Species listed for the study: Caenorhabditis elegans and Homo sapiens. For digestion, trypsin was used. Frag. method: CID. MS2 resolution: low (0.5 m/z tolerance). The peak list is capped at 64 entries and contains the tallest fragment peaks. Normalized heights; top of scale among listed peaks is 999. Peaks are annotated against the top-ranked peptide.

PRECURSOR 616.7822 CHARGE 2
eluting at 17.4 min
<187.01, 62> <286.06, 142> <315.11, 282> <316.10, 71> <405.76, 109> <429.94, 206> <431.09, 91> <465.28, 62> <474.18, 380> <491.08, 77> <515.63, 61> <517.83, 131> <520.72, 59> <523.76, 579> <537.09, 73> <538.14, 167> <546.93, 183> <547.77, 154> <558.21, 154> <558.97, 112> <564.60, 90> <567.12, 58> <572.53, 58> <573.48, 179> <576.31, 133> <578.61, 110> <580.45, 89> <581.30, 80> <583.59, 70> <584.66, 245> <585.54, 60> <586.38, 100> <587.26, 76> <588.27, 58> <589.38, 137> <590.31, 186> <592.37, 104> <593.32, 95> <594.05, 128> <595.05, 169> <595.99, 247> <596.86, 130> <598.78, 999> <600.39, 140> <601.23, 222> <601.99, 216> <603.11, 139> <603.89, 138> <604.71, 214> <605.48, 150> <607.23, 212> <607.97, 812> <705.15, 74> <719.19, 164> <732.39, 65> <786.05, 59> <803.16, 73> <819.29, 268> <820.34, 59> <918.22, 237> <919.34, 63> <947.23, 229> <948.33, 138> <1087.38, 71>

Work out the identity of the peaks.
b2 (187.01); b3 (286.06); y3 (315.11); y9-H2O²⁺ (465.28); y9²⁺ (474.18); y10²⁺ (523.76); y6 (558.21); parent-H2O²⁺ (607.97); y7 (705.15); b7 (732.39); b8 (803.16); y8 (819.29); y8 isotope (820.34); b9 (918.22); b9 isotope (919.34); y9 (947.23); y9 isotope (948.33)

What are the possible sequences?
DAVQNM[Oxidation]GADPAK [0.99]